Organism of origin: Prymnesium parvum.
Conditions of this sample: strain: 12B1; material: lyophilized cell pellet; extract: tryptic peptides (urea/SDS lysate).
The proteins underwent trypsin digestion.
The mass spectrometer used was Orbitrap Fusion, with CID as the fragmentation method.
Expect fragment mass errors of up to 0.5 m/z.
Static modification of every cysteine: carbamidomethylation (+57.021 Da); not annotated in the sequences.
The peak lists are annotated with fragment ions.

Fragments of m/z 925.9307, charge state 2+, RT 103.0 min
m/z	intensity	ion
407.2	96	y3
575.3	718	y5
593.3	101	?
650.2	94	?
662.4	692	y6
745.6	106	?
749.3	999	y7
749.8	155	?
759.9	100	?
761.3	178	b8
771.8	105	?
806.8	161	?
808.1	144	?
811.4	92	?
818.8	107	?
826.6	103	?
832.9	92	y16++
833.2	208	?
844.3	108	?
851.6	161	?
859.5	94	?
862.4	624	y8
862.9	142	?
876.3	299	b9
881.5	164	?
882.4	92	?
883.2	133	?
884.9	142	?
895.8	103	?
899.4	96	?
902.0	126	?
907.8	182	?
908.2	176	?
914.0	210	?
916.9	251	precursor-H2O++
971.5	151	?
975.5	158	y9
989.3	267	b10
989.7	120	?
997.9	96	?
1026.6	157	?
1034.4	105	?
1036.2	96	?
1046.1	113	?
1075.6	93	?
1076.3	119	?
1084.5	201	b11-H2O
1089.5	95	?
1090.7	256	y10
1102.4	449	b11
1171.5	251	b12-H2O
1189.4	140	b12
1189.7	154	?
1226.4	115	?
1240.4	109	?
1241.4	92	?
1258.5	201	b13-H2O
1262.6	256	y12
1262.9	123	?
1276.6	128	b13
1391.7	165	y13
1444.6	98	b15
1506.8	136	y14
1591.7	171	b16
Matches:
1. DAASDEGDDLLSSPAFLK: 99%
PTMs: none
Precursor error: -6.1 ppm
Intensity explained: 57%
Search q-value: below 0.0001
Protein match: GrpE protein homolog (AB1Y20_000570, A0AB34K8Q6)
Protein positions: 75-92
Protein's organism: Prymnesium parvum